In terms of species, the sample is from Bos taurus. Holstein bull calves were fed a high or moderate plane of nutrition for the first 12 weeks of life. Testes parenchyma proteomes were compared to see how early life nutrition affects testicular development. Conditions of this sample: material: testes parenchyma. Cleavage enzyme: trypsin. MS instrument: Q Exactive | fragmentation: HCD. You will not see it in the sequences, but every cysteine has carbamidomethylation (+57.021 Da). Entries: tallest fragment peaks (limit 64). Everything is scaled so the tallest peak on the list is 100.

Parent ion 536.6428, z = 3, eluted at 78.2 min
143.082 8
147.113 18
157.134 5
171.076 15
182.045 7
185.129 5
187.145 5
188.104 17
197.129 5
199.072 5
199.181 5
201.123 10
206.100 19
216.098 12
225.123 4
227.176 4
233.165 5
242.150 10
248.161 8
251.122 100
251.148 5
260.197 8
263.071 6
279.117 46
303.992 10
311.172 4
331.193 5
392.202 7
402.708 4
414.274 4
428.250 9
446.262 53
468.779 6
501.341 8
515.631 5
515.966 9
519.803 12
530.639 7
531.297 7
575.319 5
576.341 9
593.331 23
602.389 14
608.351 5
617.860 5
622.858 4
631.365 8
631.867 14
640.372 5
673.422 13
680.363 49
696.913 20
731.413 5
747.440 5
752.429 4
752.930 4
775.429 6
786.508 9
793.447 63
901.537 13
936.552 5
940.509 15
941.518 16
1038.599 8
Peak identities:
y1+ +K	147.11
y2+ +L	260.20
y3++ +L	187.15
y5+ +GA	501.34
y6+ +T	602.39
y7+ +A	673.42
y8+ +L	786.51
y9+ +D	901.54
y10+ +H	1038.60
y10++	519.80
y11++ +L	576.34
y12++ +Q	640.37
y13++ +L	696.91
y14++ +T	747.44
b2+ +NT	216.10
b14++	731.41
y12-H2O++	631.37
y12-NH3++	631.87
b2-NH3+	199.07
b3-H2O+	311.17
b7-H2O++	402.71
a2+	188.10
p-H2O+++	530.64
internal GAL	242.15
ID: NTLQLHDLATGALLK
Reliability: 99%
Modified residues: none; Chemical formula: C71H122N20O22; Mass error: +1.4 ppm; Explained intensity: 29%; Bonds covered: 13 of 14; Protein: Prolyl endopeptidase (PREP, A0A3Q1MW92); Species: Bos taurus; Order not shown by the fragments: G11-A12
Another precursor seems to contribute: MFLSFPTTK [z=2] - y2+ 248.16, b2+ 279.12, b3+ 392.20, y4+ 446.26, y5+ 593.33, y6+ 680.36, y7+ 793.45, y8+ 940.51